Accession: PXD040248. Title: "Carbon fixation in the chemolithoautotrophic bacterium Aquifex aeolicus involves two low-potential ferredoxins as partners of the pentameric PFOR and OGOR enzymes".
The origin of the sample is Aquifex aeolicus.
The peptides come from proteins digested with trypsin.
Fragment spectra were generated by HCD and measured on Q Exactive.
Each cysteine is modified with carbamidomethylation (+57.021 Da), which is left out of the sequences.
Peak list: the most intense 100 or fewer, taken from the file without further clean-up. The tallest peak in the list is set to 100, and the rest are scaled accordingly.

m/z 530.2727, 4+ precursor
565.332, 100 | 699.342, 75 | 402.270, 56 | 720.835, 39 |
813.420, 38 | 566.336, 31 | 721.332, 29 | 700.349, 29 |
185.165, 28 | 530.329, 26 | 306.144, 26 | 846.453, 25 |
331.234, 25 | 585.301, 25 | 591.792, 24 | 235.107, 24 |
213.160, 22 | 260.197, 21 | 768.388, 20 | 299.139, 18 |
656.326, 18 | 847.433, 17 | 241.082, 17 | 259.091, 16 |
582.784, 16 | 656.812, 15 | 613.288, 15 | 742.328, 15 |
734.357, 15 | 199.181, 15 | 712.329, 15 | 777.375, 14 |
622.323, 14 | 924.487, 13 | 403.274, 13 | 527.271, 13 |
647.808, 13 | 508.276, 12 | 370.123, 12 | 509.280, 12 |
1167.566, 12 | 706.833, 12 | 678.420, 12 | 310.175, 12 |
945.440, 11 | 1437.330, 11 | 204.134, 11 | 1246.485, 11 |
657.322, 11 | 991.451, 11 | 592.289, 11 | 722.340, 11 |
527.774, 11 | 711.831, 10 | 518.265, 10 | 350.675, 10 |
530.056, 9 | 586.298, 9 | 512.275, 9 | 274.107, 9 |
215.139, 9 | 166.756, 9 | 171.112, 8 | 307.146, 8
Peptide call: GRIEENPKEEEEIYAALK
Confidence: 0.99
Not ruled out: none in contention
PTMs: none
Molecular formula: C92H148N24O33
Cleavages seen: 10 of 17
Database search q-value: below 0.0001
Taxon: Aquifex aeolicus
Order not fixed by the main ion series: G1-E5, P7-K8, L17-K18
Peak identities: y2 = 260.20 | y3 = 331.23 | y4 = 402.27 | y5 = 565.33 | y6 = 678.42 | b5 = 585.30 | b6 = 699.34 | b8 = 924.49 | b9++ = 527.27 | b10++ = 591.79 | b12++ = 720.84 | b13++ = 777.38 | b9-H2O++ = 518.27 | b10-H2O++ = 582.78 | b12-H2O++ = 711.83 | b12-NH3++ = 712.33 | int. YA = 235.11 | int. EE-H2O = 241.08 | int. EE = 259.09 | int. YAA = 306.14 | int. PKEEEE = 742.33 | int. YAA M+1 = 307.15 | y4 M+1 = 403.27 | b9++ M+1 = 527.77 | y5 M+1 = 566.34 | b5 M+1 = 586.30 | b10++ M+1 = 592.29 | b6 M+1 = 700.35 | b12++ M+1 = 721.33